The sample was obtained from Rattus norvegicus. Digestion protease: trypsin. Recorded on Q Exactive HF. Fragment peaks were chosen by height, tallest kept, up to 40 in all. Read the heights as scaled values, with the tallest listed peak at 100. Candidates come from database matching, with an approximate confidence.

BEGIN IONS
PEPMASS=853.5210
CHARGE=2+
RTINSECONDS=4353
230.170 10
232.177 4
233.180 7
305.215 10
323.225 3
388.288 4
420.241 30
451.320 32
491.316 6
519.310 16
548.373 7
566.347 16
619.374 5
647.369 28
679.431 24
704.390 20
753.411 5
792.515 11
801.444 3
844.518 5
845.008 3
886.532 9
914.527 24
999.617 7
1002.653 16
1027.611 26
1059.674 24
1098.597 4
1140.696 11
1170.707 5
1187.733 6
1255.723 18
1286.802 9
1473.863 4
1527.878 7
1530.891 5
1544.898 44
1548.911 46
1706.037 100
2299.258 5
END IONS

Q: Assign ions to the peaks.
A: y1 451.320 | y2 566.347 | y3 679.431 | y4 792.515 | y6 1002.653 | y7 1059.674 | y8 1187.733 | y9 1286.802 | b1 420.241 | b2 519.310 | b3 647.369 | b4 704.390 | b5 801.444 | b6 914.527 | b7 1027.611 | b8 1140.696 | b9 1255.723 | y8-NH3 1170.707 | a2 491.316 | a3 619.374 | a6 886.532 | a7 999.617 | prec-H2O++ 844.518 | prec-NH3++ 845.008 | prec 1706.037 | intact tag 305.215

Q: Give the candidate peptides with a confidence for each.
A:
#1 [TMTpro]-DVQGPLILDK[TMTpro] (0.99)

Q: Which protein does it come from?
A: Complex I intermediate-associated protein 30, mitochondrial (Ndufaf1, A6HPG9), residues 270 to 279.

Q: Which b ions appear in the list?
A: b1, b2, b3, b4, b5, b6, b7, b8 and b9.

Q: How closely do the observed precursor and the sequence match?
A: The calculated m/z is 853.5208, so the error is +0.2 ppm.

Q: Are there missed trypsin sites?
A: No missed cleavages.